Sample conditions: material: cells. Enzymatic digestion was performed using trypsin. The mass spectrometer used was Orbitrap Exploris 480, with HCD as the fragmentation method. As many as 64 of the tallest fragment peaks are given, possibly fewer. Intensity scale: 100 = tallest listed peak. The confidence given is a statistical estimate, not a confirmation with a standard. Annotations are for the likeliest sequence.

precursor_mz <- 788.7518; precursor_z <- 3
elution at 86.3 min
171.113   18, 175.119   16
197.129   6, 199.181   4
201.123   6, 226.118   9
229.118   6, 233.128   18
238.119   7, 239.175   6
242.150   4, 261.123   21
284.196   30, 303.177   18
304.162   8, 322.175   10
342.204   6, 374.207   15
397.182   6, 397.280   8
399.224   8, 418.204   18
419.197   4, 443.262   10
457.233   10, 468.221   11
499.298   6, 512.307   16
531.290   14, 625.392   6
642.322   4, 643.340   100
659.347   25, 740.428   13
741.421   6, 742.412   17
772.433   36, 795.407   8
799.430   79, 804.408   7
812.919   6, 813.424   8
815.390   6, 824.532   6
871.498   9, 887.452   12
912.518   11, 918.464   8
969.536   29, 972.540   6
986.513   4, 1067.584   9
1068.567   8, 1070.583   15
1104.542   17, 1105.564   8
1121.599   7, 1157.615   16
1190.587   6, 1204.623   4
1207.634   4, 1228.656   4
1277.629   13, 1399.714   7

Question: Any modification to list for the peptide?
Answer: No, nothing to report.

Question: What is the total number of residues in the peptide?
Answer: Peptide length = 23 residues.

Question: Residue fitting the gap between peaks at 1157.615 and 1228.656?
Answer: Between the peaks lies a gap of 71.041, matching alanine (A), for which the residue mass is 71.037.

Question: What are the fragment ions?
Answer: 171.113 = b2, 175.119 = y1, 197.129 = int. VP, 201.123 = int. ID-CO, 226.118 = int. PQ, 229.118 = int. ID, 284.196 = b3, 304.162 = y2, 322.175 = y5^2, 342.204 = int. IID, 397.182 = int. PQGN, 397.280 = b4, 457.233 = int. IDLD, 468.221 = int. PQGNA, 512.307 = b5, 625.392 = b6, 643.340 = y5, 742.412 = y6, 799.430 = y7, 804.408 = y16-NH3^2, 812.919 = y16^2, 813.424 = y16^2+i, 912.518 = y8, 918.464 = y18-NH3^2, 969.536 = y9, 1070.583 = y10, 1157.615 = y11, 1207.634 = b12, 1228.656 = y12, 1277.629 = b13-NH3, 1399.714 = y14

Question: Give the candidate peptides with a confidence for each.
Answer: {"VAIIDLDPQGNASTGLGVPLEER": "99%"}